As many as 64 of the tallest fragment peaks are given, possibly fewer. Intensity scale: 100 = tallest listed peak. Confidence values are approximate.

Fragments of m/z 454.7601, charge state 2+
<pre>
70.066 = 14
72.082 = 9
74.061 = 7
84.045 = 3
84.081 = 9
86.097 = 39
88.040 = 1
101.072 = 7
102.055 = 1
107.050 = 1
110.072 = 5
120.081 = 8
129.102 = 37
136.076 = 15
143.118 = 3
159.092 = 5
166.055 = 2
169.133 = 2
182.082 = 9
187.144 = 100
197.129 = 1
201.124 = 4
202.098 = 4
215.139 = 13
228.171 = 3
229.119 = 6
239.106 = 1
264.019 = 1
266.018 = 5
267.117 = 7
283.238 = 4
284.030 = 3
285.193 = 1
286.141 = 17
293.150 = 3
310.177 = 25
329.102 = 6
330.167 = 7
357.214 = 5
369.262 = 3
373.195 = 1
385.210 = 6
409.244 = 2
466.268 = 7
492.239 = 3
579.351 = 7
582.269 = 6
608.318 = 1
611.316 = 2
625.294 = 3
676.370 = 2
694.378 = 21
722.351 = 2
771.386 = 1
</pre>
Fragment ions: y1 +Y = 182.082; y2 +K = 310.177; y3 +V = 409.244; y4 +G = 466.268; y5 +I = 579.351; y6 +D = 694.378; b2 +TI = 215.139; b3 +D = 330.167; y2-NH3 = 293.150; y6-H2O = 676.370; b2-H2O = 197.129; a1 = 74.061; a2 = 187.144; int. ID-CO = 201.124; int. VK = 228.171; int. ID = 229.119; int. GVK = 285.193; int. DIG = 286.141; int. DIGV = 385.210; Imm-V = 72.082; Imm-K-NH3 = 84.081; Imm-L/I = 86.097; Imm-D = 88.040; Imm-Y = 136.076
ID: TIDIGVKY (confidence 0.99)
Formula: C42H69N9O13; Calculated mass: 907.5015 Da; Precursor mass error: +4.6 ppm; Matched intensity: 68%; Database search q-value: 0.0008; Source protein: Calponin-3 (CNN3, Q15417); Taxon: Homo sapiens; Stretches of unproven order: T1-I2

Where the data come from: Species: Homo sapiens. Was there a digestion step? No, the peptides were measured without protease treatment. Data acquired on orbitrap.